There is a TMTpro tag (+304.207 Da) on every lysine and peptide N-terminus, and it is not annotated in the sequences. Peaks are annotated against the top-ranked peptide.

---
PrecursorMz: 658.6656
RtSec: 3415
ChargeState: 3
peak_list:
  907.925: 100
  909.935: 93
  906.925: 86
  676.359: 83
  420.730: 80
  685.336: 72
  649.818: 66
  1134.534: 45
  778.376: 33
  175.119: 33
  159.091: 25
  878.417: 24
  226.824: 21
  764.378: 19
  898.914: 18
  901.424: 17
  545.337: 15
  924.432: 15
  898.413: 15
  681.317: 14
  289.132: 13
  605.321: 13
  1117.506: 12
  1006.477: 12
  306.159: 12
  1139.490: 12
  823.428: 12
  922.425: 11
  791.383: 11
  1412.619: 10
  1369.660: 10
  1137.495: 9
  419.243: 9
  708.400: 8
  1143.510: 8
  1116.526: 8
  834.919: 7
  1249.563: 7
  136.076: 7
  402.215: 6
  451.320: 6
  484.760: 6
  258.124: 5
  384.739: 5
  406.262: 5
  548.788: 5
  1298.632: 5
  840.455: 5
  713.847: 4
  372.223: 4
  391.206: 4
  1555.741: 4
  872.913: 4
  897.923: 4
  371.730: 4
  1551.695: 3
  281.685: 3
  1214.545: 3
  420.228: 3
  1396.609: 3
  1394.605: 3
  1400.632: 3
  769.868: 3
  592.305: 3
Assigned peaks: 136.076 = immonium Y; 159.091 = immonium W; 175.119 = y1; 258.124 = AW internal; 281.685 = b2++; 289.132 = y2-NH3; 306.159 = y2; 402.215 = y3-NH3; 406.262 = b1; 419.243 = y3; 420.730 = b4++; 484.760 = b5++; 545.337 = b2-NH3; 548.788 = b6++; 592.305 = b7++; 605.321 = y4; 649.818 = b8++; 676.359 = y5; 685.336 = b9++; 708.400 = b3-NH3; 769.868 = b10-NH3++; 778.376 = b10++; 791.383 = y6; 823.428 = b4-NH3; 834.919 = b11++; 840.455 = b4; 878.417 = y7; 1006.477 = y8; 1116.526 = y9-H2O; 1117.506 = y9-NH3; 1134.534 = y9; 1249.563 = y10; 1298.632 = b8; 1369.660 = b9; 1394.605 = y11-H2O; 1412.619 = y11; 1551.695 = y12-NH3; 1555.741 = b10
Candidates, best first: {"TRYDQQSDAWIMR": "near certain, 99%"}
Calculated monoisotopic mass: 1972.9750 Da; Mass error: -0.0 ppm; Backbone bonds with an ion: 12 of 12; Order not shown by the fragments: none

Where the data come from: Protease used: trypsin. Instrument of acquisition: Orbitrap Fusion Lumos.